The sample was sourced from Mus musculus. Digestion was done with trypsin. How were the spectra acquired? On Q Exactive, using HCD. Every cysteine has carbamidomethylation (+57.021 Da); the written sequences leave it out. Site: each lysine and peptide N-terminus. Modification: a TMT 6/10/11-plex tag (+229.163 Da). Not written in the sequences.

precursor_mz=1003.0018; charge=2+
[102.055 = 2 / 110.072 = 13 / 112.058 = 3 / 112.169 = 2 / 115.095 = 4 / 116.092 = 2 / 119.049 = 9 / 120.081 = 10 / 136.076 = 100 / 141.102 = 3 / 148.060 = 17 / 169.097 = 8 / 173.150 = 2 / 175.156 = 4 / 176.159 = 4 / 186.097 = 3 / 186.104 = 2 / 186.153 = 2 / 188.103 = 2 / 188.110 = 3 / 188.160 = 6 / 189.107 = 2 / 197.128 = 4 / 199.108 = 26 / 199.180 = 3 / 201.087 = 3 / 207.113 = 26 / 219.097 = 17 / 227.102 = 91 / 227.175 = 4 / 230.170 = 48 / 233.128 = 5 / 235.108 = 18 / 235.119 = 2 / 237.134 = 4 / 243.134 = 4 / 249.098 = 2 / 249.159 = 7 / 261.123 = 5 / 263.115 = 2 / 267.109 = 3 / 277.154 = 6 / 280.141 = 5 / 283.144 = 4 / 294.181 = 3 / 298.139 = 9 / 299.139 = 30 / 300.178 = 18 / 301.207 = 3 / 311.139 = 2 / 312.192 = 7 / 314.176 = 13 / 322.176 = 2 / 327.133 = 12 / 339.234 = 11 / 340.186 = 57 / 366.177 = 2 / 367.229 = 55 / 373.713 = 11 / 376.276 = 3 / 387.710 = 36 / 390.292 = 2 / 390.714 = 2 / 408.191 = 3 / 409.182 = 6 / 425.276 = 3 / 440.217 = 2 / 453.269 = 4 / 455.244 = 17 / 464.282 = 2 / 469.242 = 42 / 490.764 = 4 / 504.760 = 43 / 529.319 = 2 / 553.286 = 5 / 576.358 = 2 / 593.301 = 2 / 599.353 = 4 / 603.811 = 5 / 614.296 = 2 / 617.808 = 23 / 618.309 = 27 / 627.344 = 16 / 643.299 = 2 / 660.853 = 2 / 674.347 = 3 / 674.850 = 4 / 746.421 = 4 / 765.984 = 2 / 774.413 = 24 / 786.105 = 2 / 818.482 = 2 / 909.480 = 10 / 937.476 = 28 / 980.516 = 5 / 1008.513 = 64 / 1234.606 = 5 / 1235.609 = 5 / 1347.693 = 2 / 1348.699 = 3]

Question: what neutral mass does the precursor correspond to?
The neutral mass is 2003.989 Da, from (m/z − 1.00728) × 2.

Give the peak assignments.
102.055 is imm(E); 110.072 is imm(H); 120.081 is imm(F); 136.076 is imm(Y); 148.060 is y1+; 201.087 is y2-H2O+; 219.097 is y2+; 230.170 is tag ion; 298.139 is internal-APE; 322.176 is internal-PEL-H2O; 339.234 is a1+; 340.186 is internal-PEL; 367.229 is b1+; 408.191 is internal-PYF; 440.217 is internal-LYY; 453.269 is internal-PELL; 464.282 is b2+; 553.286 is b7++; 599.353 is a3+; 617.808 is b8++; 618.309 is b8++ isotope; 627.344 is b3+; 674.347 is b9++; 746.421 is a4+; 774.413 is b4+; 909.480 is a5+; 937.476 is b5+; 980.516 is a6+; 1008.513 is b6+; 1234.606 is b8+; 1235.609 is b8+ isotope; 1347.693 is b9+; 1348.699 is b9+ isotope

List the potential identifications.
HPYFYAPELLYYAE - almost certain

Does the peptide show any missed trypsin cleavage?
There are none.

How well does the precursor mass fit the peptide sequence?
Since the calculated m/z is 1003.0009, the error works out to +0.9 ppm.

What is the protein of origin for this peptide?
Albumin (Alb, P07724), residues 170 to 183.